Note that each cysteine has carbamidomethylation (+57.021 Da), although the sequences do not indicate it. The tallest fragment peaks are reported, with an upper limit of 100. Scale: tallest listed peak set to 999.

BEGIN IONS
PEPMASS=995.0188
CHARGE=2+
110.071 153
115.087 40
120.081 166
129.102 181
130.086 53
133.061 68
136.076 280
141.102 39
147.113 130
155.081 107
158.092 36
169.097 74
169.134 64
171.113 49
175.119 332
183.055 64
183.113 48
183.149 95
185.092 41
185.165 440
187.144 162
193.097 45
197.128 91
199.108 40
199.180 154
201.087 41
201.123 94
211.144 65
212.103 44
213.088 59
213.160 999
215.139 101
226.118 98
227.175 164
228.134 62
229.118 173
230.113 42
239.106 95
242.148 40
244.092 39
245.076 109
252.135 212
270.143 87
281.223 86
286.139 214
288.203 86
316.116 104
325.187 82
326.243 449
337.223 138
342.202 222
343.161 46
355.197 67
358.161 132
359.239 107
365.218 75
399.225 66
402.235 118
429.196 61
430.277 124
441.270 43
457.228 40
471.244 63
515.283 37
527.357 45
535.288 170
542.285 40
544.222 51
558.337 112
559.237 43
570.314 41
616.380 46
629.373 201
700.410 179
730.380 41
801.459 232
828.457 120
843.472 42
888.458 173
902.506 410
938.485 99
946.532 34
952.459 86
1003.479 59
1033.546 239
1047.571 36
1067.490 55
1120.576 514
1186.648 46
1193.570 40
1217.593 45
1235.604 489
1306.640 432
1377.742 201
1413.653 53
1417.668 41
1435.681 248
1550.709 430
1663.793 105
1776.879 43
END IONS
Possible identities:
1) LVILDEADSMTTAAQAALR 0.99
Formula: C84H145N23O30S | Theoretical neutral mass: 1988.0248 Da | Precursor error: -0.9 ppm | Backbone bonds with an ion: 18 of 18 | Stretches of unproven order: none
Peaks accounted for:
y1-17 158.092
y1 175.119
a2 185.165
IL-28 internal 199.180
EA internal 201.087
LD-28 internal 201.123
b2 213.160
IL internal 227.175
LD internal 229.118
DE internal 245.076
y2 288.203
DEA internal 316.116
b3 326.243
ILD internal 342.202
LDE internal 358.161
y3 359.239
LDEA internal 429.196
y4 430.277
VILD internal 441.270
ILDE internal 471.244
y5 558.337
y6 629.373
y7 700.410
y8 801.459
y9 902.506
y18^2 938.485
y10 1033.546
y11 1120.576
y12-18 1217.593
y12 1235.604
y13 1306.640
y14-18 1417.668
y14 1435.681
y15 1550.709
y16 1663.793
y17 1776.879

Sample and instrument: Organisms in this study: Spodoptera frugiperda and Trichoplusia ni. The sample: strain: Sf21; material: cells; extract: tryptic peptides, high pH reversed-phase prefractionated; method: MaxQuant Andromeda peak list, HCD FTMS. The proteins underwent trypsin digestion. The software merged each recognised isotope cluster into one peak at charge 1.